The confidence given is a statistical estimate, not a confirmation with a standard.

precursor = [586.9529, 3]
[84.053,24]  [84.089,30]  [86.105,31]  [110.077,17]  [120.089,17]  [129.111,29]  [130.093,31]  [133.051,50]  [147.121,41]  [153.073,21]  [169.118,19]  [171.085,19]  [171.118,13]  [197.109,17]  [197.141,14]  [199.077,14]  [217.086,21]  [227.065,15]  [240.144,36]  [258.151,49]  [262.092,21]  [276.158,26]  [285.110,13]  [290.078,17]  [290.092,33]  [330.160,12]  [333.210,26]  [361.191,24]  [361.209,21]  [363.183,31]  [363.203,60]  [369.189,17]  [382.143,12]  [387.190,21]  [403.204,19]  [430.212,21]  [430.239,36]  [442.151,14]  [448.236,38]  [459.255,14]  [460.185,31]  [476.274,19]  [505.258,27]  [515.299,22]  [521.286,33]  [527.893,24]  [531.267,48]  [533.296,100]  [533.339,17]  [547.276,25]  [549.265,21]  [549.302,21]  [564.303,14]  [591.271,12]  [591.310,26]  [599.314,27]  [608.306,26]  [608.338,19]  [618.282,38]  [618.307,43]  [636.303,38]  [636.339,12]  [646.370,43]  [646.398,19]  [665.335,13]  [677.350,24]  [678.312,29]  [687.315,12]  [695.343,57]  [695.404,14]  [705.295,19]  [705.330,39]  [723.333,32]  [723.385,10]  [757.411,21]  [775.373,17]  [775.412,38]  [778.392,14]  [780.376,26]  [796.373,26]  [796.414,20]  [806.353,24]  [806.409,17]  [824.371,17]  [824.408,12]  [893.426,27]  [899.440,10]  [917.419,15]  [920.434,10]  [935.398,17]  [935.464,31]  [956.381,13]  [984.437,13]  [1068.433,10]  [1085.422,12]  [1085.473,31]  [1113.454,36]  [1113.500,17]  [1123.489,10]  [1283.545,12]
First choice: RGFSTSSTC[+57.0215]EIGLSEK
Confidence: almost certain, 99%
Elemental formula: C72H119N21O28S | Precursor error: +6.5 ppm | Explained intensity: 35% | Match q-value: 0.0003 | Observed mass: 1757.837 Da | Order taken from the database: R1-F3, E15-K16
Peak assignments: 129.11 [a1], 276.16 [y2], 333.21 [a3], 361.19 [b3], 363.18 [y3], 430.21 [b4-H2O], 448.24 [b4], 460.19 [int(C[+57.0215]EIG)], 476.27 [y4], 531.27 [b5-H2O], 533.30 [y5], 549.27 [b5], 618.31 [b6-H2O], 636.30 [b6], 646.37 [y6], 695.34 [a7], 705.33 [b7-H2O], 723.33 [b7], 757.41 [y7-H2O], 775.41 [y7], 824.37 [b8], 917.42 [y8-H2O], 935.46 [y8], 984.44 [b9], 1113.45 [b10], 1283.55 [b12]

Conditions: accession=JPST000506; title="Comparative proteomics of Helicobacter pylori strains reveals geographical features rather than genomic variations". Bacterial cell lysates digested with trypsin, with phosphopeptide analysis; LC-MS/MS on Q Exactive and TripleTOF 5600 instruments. Protease for the digest: trypsin.